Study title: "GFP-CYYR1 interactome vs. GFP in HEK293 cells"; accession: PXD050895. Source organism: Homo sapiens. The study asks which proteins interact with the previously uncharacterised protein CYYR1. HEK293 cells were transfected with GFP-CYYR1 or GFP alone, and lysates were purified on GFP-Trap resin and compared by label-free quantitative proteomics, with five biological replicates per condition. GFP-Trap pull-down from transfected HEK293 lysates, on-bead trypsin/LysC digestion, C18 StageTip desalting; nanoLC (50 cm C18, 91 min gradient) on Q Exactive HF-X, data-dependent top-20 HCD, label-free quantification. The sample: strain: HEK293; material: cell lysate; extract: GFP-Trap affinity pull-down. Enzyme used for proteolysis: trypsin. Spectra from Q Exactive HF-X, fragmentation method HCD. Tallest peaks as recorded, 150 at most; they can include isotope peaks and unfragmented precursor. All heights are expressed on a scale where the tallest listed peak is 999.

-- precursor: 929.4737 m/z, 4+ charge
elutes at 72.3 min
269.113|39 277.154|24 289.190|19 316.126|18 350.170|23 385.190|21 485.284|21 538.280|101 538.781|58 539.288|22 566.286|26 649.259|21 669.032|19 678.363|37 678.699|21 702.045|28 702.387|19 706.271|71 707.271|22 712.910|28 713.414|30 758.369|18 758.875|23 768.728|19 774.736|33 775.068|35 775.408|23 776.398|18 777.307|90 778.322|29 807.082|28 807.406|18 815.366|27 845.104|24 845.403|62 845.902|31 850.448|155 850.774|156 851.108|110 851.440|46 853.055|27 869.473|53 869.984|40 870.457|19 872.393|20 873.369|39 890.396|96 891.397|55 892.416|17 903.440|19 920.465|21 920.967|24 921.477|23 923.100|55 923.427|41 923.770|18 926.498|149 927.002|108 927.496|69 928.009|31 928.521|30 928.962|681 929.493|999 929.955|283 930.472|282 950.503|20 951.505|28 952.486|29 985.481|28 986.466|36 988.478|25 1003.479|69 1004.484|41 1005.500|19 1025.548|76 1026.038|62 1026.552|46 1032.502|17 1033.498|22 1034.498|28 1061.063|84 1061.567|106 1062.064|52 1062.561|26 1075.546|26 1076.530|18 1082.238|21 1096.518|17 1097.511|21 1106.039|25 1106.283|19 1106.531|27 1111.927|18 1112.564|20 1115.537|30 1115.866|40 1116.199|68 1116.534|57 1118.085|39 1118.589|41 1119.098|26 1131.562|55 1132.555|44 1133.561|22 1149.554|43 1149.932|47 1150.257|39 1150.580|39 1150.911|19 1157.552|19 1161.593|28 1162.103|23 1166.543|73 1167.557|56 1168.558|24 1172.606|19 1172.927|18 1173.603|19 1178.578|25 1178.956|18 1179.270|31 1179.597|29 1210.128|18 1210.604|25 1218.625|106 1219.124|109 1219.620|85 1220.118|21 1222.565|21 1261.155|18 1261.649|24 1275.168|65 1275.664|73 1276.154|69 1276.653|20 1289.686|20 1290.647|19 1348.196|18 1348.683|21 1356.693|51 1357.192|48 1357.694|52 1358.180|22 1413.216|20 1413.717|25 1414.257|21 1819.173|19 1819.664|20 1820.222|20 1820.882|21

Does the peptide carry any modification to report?
No, there is none to report.

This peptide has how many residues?
The peptide has 34 residues.

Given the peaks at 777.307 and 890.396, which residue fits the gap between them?
A difference of 113.089 is observed; it matches leucine or isoleucine (L/I), residue mass 113.084.

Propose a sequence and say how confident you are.
* LLGSDRVVVLESRPTDNPTANSNLYILAGHENSY (confidence 99%)

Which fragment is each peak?
269.113: y_2; 277.154: internal LY; 316.126: y_5-H2O 2+; 649.259: y_5; 706.271: y_6; 707.271: y_6 M+1; 712.910: b_13 2+; 713.414: b_13 2+ M+1; 774.736: b_22 3+; 775.068: b_22 3+ M+1; 775.408: b_22 3+ M+2; 777.307: y_7; 845.403: y_23 3+; 850.448: b_24 3+; 869.473: b_16 2+; 872.393: y_8-H2O; 873.369: y_8-NH3; 890.396: y_8; 891.397: y_8 M+1; 926.498: b_17 2+; 927.002: b_17 2+ M+1; 927.496: b_17 2+ M+2; 985.481: y_9-H2O; 986.466: y_9-NH3; 1003.479: y_9; 1004.484: y_9 M+1; 1025.548: b_19 2+; 1061.063: b_20 2+; 1061.567: b_20 2+ M+1; 1062.064: b_20 2+ M+2; 1062.561: b_20 2+ M+3; 1097.511: y_20 2+; 1115.537: y_30 3+; 1115.866: y_30 3+ M+1; 1116.199: y_30 3+ M+2; 1116.534: y_30 3+ M+3; 1118.085: b_21 2+; 1118.589: b_21 2+ M+1; 1119.098: b_21 2+ M+2; 1161.593: b_22 2+; 1162.103: b_22 2+ M+1; 1166.543: y_10; 1167.557: y_10 M+1; 1168.558: y_10 M+2; 1178.578: b_33 3+; 1210.128: b_23-NH3 2+; 1218.625: b_23 2+; 1219.124: b_23 2+ M+1; 1219.620: b_23 2+ M+2; 1220.118: b_23 2+ M+3; 1275.168: b_24 2+; 1275.664: b_24 2+ M+1; 1348.196: b_25-NH3 2+; 1356.693: b_25 2+; 1357.192: b_25 2+ M+1; 1357.694: b_25 2+ M+2; 1413.216: b_26 2+; 1413.717: b_26 2+ M+1

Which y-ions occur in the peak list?
y2, y5, y6, y7, y8, y9, y10, y20, y23 and y30.